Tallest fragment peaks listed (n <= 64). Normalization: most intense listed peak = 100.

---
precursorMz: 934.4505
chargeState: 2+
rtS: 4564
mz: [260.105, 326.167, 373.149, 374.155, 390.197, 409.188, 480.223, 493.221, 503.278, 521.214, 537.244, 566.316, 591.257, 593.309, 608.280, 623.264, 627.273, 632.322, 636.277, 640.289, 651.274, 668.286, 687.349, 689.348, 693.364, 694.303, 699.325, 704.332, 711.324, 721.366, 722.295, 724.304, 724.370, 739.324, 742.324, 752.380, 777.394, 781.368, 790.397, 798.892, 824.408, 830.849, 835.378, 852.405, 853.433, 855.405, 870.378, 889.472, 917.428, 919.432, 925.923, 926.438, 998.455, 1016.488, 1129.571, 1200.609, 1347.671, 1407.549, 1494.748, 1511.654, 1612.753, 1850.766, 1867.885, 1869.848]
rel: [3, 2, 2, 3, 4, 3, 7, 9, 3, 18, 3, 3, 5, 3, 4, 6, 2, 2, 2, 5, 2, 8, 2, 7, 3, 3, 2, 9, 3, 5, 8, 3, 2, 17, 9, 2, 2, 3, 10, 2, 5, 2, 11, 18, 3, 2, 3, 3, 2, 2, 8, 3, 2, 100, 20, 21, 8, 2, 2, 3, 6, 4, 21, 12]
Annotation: 390.197 y3 +DQK; 503.278 y4 +I; 632.322 y5 +E; 689.348 y6 +G; 790.397 y7 +T; 919.432 y8 +E; 1016.488 y9 +P; 1129.571 y10 +L; 1200.609 y11 +A; 1347.671 y12 +F; 1494.748 y13 +F; 260.105 b2 +MQ; 374.155 b3 +N; 521.214 b4 +F; 668.286 b5 +F; 739.324 b6 +A; 852.405 b7 +L; 722.295 b6-NH3; 835.378 b7-NH3; 493.221 a4; 640.289 a5; 711.324 a6; 824.408 a7; 925.923 p-NH3^2+; 1867.885 p; 409.188 int(NFF); 480.223 int(NFFA); 537.244 int(QNFF)
Putative peptide: MQNFFALPETGEIDQK
Match confidence: 99%
Calculated mass: 1866.8822 Da; Precursor error: +2.3 ppm; Explained intensity: 73%; From protein: 72 kDa type IV collagenase (LOC109047573, A0A9Q9YAJ0); Position in protein: 77-92; Neutral mass: 1866.886 Da; Order taken from the database: M1-Q2, D14-K16

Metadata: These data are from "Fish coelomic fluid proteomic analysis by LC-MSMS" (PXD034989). Digestion of the proteins employed trypsin. The data come from timsTOF Pro.